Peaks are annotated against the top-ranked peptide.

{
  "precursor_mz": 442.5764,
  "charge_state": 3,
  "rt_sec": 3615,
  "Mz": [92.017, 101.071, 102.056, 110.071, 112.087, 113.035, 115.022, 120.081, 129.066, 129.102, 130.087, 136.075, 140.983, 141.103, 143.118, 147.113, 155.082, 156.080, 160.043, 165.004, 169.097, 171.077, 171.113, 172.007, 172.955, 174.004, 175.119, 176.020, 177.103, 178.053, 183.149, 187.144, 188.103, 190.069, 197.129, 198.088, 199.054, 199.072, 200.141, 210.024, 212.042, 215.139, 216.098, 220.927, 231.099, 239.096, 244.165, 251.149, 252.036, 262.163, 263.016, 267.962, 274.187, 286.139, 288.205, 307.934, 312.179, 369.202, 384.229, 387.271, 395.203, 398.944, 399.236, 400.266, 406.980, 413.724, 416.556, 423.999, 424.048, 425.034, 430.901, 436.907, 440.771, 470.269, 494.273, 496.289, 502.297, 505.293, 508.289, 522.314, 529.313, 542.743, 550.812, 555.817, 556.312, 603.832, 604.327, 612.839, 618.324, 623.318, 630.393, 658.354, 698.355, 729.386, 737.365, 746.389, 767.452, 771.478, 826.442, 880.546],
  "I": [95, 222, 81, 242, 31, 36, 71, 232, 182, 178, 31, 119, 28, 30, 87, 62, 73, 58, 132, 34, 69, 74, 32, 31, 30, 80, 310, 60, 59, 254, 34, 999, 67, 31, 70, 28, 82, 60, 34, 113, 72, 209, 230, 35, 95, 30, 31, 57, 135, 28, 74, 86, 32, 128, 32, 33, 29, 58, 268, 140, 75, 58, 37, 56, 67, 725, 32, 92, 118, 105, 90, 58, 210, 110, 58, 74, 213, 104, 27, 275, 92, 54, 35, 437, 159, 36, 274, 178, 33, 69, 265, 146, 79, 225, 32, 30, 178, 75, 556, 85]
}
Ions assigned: y1 +R 175.12, y2 +V 274.19, y3 +L 387.27, y4 +D 502.30, y5 +K 630.39, y6 +H 767.45, y6^2 384.23, y7^2 +L 440.77, y8^2 +E 505.29, y9^2 +T 555.82, y10^2 +N 612.84, b2 +TN 216.10, y8-H2O^2 496.29, y10-H2O^2 603.83, y10-NH3^2 604.33, b2-H2O 198.09, b2-NH3 199.07, a2 188.10, internal-LHKD 494.27, internal-ELHK 508.29, E immonium 102.06, H immonium 110.07, R-NH3 immonium 112.09
Leading candidate: TNTELHKDLVR
Chance of being right: 99%
Mods: none
Share of listed intensity explained: 30%
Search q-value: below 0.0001
Protein: Biotin carboxylase (accC, P37798)
Stretches of unproven order: none

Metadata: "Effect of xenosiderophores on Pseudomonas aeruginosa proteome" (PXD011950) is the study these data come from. Material from Pseudomonas aeruginosa PAO1 was analysed. Recorded for this sample: strain: PAO1; material: cell lysate; medium: iron-starvation medium. Enzyme used for proteolysis: trypsin. Instrument for these spectra: Q Exactive.